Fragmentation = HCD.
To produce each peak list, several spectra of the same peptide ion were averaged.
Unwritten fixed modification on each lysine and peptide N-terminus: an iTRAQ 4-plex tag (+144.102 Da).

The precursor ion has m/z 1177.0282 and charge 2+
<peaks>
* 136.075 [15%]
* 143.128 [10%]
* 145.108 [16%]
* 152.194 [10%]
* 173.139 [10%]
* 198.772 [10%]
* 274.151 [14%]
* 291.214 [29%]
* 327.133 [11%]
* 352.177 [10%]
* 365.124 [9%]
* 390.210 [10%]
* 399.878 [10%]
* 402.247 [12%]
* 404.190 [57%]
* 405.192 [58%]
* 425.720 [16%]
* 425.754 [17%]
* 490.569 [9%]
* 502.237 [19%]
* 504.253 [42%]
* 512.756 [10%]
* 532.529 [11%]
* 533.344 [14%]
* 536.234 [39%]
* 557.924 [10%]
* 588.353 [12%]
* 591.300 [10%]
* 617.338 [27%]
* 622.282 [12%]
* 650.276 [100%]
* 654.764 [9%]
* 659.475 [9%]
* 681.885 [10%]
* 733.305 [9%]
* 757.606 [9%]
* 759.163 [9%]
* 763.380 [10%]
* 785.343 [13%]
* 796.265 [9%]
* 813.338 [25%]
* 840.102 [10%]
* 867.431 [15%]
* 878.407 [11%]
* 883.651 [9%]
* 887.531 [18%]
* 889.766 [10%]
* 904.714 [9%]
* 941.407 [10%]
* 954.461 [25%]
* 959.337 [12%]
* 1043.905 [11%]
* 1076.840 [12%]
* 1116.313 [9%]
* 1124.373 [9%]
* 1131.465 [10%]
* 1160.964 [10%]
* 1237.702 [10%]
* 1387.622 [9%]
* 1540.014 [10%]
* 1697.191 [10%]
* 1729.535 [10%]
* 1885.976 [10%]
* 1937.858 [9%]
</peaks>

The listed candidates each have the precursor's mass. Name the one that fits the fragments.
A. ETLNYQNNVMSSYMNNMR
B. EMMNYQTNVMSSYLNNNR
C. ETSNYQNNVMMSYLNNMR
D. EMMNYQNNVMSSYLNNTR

Result: D, EMMNYQNNVMSSYLNNTR. The counts of b and y ions that match are 1 for A, 6 for B, 2 for C and 11 for D.

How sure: 0.99
Matched peaks: 650.28 is b4, 405.19 is b2, 504.25 is y4, 536.23 is b3, 617.34 is y5, 954.46 is y8, 813.34 is b5, 145.11 is intact tag, 136.08 is immonium Y, 867.43 is y7, 274.15 is b1, 785.34 is a5, 622.28 is a4, 390.21 is y3, 941.41 is b6, 763.38 is y6-NH3